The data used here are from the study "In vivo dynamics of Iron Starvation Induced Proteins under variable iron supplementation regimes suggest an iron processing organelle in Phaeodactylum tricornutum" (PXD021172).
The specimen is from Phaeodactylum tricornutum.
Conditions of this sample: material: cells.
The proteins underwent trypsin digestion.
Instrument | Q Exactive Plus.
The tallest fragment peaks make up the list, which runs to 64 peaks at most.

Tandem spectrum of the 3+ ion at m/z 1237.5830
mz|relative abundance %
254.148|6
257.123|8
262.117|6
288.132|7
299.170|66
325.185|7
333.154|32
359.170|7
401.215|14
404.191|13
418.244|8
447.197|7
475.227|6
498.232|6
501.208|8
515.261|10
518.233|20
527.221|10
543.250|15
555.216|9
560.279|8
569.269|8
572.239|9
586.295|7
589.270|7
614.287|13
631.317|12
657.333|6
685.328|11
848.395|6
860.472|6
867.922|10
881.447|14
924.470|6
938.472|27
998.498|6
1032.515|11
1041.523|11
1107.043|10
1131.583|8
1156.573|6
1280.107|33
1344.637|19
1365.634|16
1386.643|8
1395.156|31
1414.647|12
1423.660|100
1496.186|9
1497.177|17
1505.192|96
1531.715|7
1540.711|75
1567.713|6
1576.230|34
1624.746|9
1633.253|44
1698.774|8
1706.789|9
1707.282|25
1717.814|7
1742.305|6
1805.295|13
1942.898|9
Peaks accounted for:
internal NAA: 257.123
internal FN: 262.117
b3+: 299.170
internal NAF: 333.154
internal AFNA: 404.191
internal NAFN: 447.197
b5-NH3+: 543.250
b5+: 560.279
b6-NH3+: 614.287
b6+: 631.317
b7-NH3+: 685.328
b8-NH3+: 848.395
y14++: 867.922
y7+: 881.447
y15++: 924.470
y17-H2O++: 1032.515
y17++: 1041.523
y18++: 1107.043
y19++: 1156.573
y21++: 1280.107
y22++: 1344.637
y11+: 1365.634
y23-NH3++: 1386.643
y23++: 1395.156
y24-H2O++: 1414.647
y24++: 1423.660
y25-H2O++: 1496.186
y25++: 1505.192
y26-H2O++: 1531.715
y26++: 1540.711
y27-NH3++: 1567.713
y27++: 1576.230
y28-NH3++: 1624.746
y28++: 1633.253
y29++: 1706.789
y29++ isotope: 1707.282
y14-NH3+: 1717.814
y30++: 1742.305
Sequence: INAFNAAYGTESC[+57.0215]VMSFIVNRPSNE[+57.0215]PGFYLER
Posterior probability: 35%
Runners-up: INAFNAAYGTESC[+57.0215]VMSFIVNRPSNEPGFYLE[+57.0215]R (30%); something unlisted (35%)